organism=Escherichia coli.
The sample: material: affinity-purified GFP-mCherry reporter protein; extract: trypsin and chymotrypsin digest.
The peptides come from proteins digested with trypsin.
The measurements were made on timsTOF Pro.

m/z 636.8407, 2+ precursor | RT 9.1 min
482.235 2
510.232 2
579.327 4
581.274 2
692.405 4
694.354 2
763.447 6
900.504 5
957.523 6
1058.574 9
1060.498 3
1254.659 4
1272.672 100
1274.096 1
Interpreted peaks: 579.327 y5, 692.405 y6 +I, 763.447 y7 +A, 900.504 y8 +H, 957.523 y9 +G, 1058.574 y10 +T, 510.232 b5, 581.274 b6 +A, 694.354 b7 +I, 482.235 a5, 1272.672 prec
ID: DVTGHAIGAYIR
How sure: firm, 99%
Modified residues: none; Molecular formula: C56H89N17O17; Intensity explained: 95%; Protein's organism: Escherichia coli; Precursor neutral mass: 1271.667 Da; Order taken from the database: D1-V2, G8-R12